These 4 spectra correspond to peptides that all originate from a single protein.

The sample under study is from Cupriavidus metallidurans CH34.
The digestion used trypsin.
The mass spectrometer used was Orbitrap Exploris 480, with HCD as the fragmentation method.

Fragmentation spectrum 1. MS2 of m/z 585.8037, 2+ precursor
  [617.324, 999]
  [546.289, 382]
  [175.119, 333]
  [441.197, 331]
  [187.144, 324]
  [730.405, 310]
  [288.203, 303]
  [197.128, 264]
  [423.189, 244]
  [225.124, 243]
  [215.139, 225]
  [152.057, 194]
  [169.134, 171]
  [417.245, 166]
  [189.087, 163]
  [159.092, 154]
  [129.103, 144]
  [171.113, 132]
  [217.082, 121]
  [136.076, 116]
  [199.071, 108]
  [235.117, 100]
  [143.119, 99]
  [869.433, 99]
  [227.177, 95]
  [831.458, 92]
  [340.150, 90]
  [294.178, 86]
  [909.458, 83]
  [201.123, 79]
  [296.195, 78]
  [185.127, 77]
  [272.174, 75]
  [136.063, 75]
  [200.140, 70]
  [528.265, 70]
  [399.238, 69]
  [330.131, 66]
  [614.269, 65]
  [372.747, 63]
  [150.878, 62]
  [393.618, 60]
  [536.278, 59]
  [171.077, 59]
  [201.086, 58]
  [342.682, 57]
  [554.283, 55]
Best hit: (-17.03)-QLDTLAEELR
Conf.: 0.99
Explained peaks:
  [617.324, 999] (y5+)
  [546.289, 382] (y4+)
  [175.119, 333] (y1+)
  [441.197, 331] (b4+)
  [187.144, 324] (int(TL-CO))
  [730.405, 310] (y6+)
  [288.203, 303] (y2+)
  [197.128, 264] (a2+)
  [423.189, 244] (b4-H2O+)
  [225.124, 243] (b2+)
  [215.139, 225] (int(TL))
  [152.057, 194] (none)
  [169.134, 171] (none)
  [417.245, 166] (y3+)
  [189.087, 163] (int(DT-CO))
  [159.092, 154] (none)
  [129.103, 144] (none)
  [171.113, 132] (none)
  [217.082, 121] (int(DT))
  [136.076, 116] (none)
  [199.071, 108] (int(DT-H2O))
  [235.117, 100] (none)
  [143.119, 99] (none)
  [869.433, 99] (none)
  [227.177, 95] (none)
  [831.458, 92] (y7+)
  [340.150, 90] (b3+)
  [294.178, 86] (none)
  [909.458, 83] (none)
  [201.123, 79] (none)
  [296.195, 78] (none)
  [185.127, 77] (int(LA))
  [272.174, 75] (none)
  [136.063, 75] (none)
  [200.140, 70] (none)
  [528.265, 70] (none)
  [399.238, 69] (y3-H2O+)
  [330.131, 66] (int(AEE))
  [614.269, 65] (none)
  [372.747, 63] (none)
  [150.878, 62] (none)
  [393.618, 60] (none)
  [536.278, 59] (none)
  [171.077, 59] (none)
  [201.086, 58] (int(AE))
  [342.682, 57] (none)
  [554.283, 55] (b5+)

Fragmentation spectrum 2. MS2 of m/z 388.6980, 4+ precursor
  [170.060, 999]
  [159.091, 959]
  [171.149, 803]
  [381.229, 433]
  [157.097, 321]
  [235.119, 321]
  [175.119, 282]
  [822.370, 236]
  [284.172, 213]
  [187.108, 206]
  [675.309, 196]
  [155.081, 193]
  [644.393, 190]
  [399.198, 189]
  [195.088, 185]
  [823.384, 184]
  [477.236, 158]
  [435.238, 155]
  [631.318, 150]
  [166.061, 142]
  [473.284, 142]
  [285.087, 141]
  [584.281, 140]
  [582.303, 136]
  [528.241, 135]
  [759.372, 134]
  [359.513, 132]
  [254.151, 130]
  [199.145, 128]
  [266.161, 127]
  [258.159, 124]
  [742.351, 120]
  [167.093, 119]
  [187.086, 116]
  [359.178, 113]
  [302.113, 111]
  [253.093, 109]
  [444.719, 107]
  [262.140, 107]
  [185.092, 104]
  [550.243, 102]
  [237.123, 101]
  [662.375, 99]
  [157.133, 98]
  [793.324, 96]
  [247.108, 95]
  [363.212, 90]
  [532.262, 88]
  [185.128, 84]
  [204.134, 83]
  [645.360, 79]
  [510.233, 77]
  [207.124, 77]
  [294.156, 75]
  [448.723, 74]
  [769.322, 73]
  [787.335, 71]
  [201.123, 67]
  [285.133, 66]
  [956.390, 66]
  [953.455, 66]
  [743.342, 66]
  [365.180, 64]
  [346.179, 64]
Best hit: VVWDVGHQSYPHK
Conf.: 0.99
Explained peaks:
  [170.060, 999] (none)
  [159.091, 959] (imm. W)
  [171.149, 803] (a2+)
  [381.229, 433] (y3+)
  [157.097, 321] (none)
  [235.119, 321] (none)
  [175.119, 282] (none)
  [822.370, 236] (none)
  [284.172, 213] (y2+)
  [187.108, 206] (none)
  [675.309, 196] (none)
  [155.081, 193] (none)
  [644.393, 190] (none)
  [399.198, 189] (none)
  [195.088, 185] (none)
  [823.384, 184] (none)
  [477.236, 158] (y8++)
  [435.238, 155] (none)
  [631.318, 150] (y5+)
  [166.061, 142] (none)
  [473.284, 142] (none)
  [285.087, 141] (none)
  [584.281, 140] (y10++)
  [582.303, 136] (none)
  [528.241, 135] (none)
  [759.372, 134] (y6+)
  [359.513, 132] (none)
  [254.151, 130] (none)
  [199.145, 128] (b2+)
  [266.161, 127] (y2-H2O+)
  [258.159, 124] (none)
  [742.351, 120] (y6-NH3+)
  [167.093, 119] (none)
  [187.086, 116] (none)
  [359.178, 113] (none)
  [302.113, 111] (none)
  [253.093, 109] (none)
  [444.719, 107] (none)
  [262.140, 107] (none)
  [185.092, 104] (none)
  [550.243, 102] (none)
  [237.123, 101] (none)
  [662.375, 99] (none)
  [157.133, 98] (none)
  [793.324, 96] (none)
  [247.108, 95] (none)
  [363.212, 90] (y3-H2O+)
  [532.262, 88] (none)
  [185.128, 84] (none)
  [204.134, 83] (none)
  [645.360, 79] (none)
  [510.233, 77] (none)
  [207.124, 77] (none)
  [294.156, 75] (int(VGH))
  [448.723, 74] (y7++)
  [769.322, 73] (none)
  [787.335, 71] (none)
  [201.123, 67] (none)
  [285.133, 66] (none)
  [956.390, 66] (none)
  [953.455, 66] (y8+)
  [743.342, 66] (none)
  [365.180, 64] (none)
  [346.179, 64] (none)

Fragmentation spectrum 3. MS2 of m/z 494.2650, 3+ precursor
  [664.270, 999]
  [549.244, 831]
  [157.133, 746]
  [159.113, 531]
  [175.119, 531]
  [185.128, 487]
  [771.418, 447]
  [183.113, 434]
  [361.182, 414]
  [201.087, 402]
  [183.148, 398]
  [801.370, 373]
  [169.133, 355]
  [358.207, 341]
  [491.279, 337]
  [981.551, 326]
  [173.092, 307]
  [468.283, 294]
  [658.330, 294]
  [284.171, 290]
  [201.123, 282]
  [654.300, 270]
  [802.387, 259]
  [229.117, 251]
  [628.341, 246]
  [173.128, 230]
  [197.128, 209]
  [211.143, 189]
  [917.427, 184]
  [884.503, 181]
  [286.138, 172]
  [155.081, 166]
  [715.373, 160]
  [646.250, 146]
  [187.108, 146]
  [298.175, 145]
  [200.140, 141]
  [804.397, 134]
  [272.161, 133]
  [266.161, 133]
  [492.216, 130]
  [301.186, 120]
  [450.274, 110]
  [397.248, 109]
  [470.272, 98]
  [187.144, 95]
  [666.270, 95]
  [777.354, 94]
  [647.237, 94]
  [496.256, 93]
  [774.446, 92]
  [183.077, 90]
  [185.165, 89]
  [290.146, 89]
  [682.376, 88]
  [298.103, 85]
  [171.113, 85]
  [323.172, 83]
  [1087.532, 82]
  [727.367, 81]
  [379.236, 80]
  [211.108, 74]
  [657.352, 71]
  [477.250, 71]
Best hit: LAEADPILYHGPGK
Conf.: 0.99
Explained peaks:
  [664.270, 999] (none)
  [549.244, 831] (none)
  [157.133, 746] (a2+)
  [159.113, 531] (none)
  [175.119, 531] (none)
  [185.128, 487] (b2+)
  [771.418, 447] (y7+)
  [183.113, 434] (none)
  [361.182, 414] (none)
  [201.087, 402] (none)
  [183.148, 398] (none)
  [801.370, 373] (none)
  [169.133, 355] (none)
  [358.207, 341] (y4+)
  [491.279, 337] (y9++)
  [981.551, 326] (y9+)
  [173.092, 307] (none)
  [468.283, 294] (none)
  [658.330, 294] (y6+)
  [284.171, 290] (none)
  [201.123, 282] (none)
  [654.300, 270] (none)
  [802.387, 259] (none)
  [229.117, 251] (none)
  [628.341, 246] (none)
  [173.128, 230] (none)
  [197.128, 209] (none)
  [211.143, 189] (none)
  [917.427, 184] (none)
  [884.503, 181] (y8+)
  [286.138, 172] (none)
  [155.081, 166] (none)
  [715.373, 160] (none)
  [646.250, 146] (none)
  [187.108, 146] (y2-NH3+)
  [298.175, 145] (none)
  [200.140, 141] (none)
  [804.397, 134] (none)
  [272.161, 133] (none)
  [266.161, 133] (none)
  [492.216, 130] (none)
  [301.186, 120] (y3+)
  [450.274, 110] (none)
  [397.248, 109] (none)
  [470.272, 98] (none)
  [187.144, 95] (none)
  [666.270, 95] (none)
  [777.354, 94] (none)
  [647.237, 94] (none)
  [496.256, 93] (none)
  [774.446, 92] (none)
  [183.077, 90] (none)
  [185.165, 89] (none)
  [290.146, 89] (none)
  [682.376, 88] (none)
  [298.103, 85] (none)
  [171.113, 85] (none)
  [323.172, 83] (none)
  [1087.532, 82] (none)
  [727.367, 81] (none)
  [379.236, 80] (none)
  [211.108, 74] (none)
  [657.352, 71] (none)
  [477.250, 71] (none)

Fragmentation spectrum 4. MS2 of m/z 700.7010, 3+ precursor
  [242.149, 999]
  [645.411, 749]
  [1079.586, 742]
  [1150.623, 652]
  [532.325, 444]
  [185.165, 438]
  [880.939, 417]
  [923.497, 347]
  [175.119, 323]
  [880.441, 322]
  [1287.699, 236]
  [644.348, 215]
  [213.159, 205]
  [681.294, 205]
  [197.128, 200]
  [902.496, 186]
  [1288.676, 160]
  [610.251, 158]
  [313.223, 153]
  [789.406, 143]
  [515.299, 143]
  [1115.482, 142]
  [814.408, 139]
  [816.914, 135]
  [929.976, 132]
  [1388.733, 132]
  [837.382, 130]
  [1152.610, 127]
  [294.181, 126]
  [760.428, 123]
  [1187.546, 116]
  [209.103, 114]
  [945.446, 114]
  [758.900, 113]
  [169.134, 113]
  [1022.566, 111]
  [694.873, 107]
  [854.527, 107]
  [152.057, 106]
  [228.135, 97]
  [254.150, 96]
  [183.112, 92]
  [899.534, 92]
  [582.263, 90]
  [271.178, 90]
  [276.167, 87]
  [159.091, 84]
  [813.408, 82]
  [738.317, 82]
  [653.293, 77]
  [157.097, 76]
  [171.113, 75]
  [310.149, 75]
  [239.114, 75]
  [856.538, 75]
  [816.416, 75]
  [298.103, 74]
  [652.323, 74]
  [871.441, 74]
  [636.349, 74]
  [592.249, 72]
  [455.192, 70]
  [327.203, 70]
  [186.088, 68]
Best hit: AGLVGADGATHAGVYDIPFLR
Conf.: 0.99
Explained peaks:
  [242.149, 999] (b3+)
  [645.411, 749] (y5+)
  [1079.586, 742] (y9+)
  [1150.623, 652] (y10+)
  [532.325, 444] (y4+)
  [185.165, 438] (int(LV-CO))
  [880.939, 417] (y17++ 13C)
  [923.497, 347] (y7+)
  [175.119, 323] (y1+)
  [880.441, 322] (y17++)
  [1287.699, 236] (y11+)
  [644.348, 215] (y11++)
  [213.159, 205] (int(LV))
  [681.294, 205] (none)
  [197.128, 200] (none)
  [902.496, 186] (none)
  [1288.676, 160] (none)
  [610.251, 158] (none)
  [313.223, 153] (none)
  [789.406, 143] (none)
  [515.299, 143] (y4-NH3+)
  [1115.482, 142] (none)
  [814.408, 139] (none)
  [816.914, 135] (y15++ 13C)
  [929.976, 132] (y18++)
  [1388.733, 132] (y12+)
  [837.382, 130] (none)
  [1152.610, 127] (none)
  [294.181, 126] (none)
  [760.428, 123] (y6+)
  [1187.546, 116] (none)
  [209.103, 114] (int(HA))
  [945.446, 114] (none)
  [758.900, 113] (y14++)
  [169.134, 113] (none)
  [1022.566, 111] (y8+)
  [694.873, 107] (y12++)
  [854.527, 107] (none)
  [152.057, 106] (none)
  [228.135, 97] (int(VGA))
  [254.150, 96] (none)
  [183.112, 92] (none)
  [899.534, 92] (none)
  [582.263, 90] (none)
  [271.178, 90] (y2-NH3+)
  [276.167, 87] (none)
  [159.091, 84] (none)
  [813.408, 82] (b10+)
  [738.317, 82] (none)
  [653.293, 77] (none)
  [157.097, 76] (int(VG))
  [171.113, 75] (int(GL))
  [310.149, 75] (int(ATH))
  [239.114, 75] (int(TH))
  [856.538, 75] (none)
  [816.416, 75] (y15++)
  [298.103, 74] (none)
  [652.323, 74] (none)
  [871.441, 74] (y17-H2O++)
  [636.349, 74] (none)
  [592.249, 72] (none)
  [455.192, 70] (none)
  [327.203, 70] (int(GLVG))
  [186.088, 68] (none)

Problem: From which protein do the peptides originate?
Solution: 1-deoxy-D-xylulose-5-phosphate synthase (dxs, Q1LK34).

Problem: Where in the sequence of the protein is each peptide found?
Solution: QLDTLAEELR (22-31), VVWDVGHQSYPHK (69-81), LAEADPILYHGPGK (290-303), AGLVGADGATHAGVYDIPFLR (421-441).

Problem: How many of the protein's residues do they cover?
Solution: Of 637 residues, they cover 58 (9%).